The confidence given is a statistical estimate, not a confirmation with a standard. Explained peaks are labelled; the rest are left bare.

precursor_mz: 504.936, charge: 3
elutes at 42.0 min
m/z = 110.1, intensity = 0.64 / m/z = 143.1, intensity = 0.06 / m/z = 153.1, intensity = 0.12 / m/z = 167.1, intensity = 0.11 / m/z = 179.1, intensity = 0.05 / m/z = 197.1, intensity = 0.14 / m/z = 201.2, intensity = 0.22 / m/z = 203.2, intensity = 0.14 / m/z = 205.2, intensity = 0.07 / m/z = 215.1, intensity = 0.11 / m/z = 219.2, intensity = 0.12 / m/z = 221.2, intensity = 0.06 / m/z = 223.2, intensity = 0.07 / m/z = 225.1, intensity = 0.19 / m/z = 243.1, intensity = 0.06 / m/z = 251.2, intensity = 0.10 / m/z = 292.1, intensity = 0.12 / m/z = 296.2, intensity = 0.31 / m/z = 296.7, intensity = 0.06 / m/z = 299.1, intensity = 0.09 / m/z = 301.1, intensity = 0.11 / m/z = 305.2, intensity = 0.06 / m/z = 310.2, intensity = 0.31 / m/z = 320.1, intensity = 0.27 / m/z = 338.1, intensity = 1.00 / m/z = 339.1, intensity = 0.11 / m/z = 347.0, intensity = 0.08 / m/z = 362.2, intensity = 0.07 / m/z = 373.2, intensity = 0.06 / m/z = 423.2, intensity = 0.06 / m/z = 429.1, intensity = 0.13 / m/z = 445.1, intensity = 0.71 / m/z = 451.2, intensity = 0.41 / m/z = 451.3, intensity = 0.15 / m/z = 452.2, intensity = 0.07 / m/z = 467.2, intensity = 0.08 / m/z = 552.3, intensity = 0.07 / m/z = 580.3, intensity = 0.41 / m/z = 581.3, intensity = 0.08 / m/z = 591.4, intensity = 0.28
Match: no confident match

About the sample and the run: The sample originates from Rattus rattus. Sample details: material: INS-1E insulinoma cells; strain: INS-1E. The enzyme used for digestion was trypsin. Fragmentation by HCD; spectra measured on LTQ Orbitrap Velos. Fragments were measured at unit resolution, so match them within 0.5 m/z.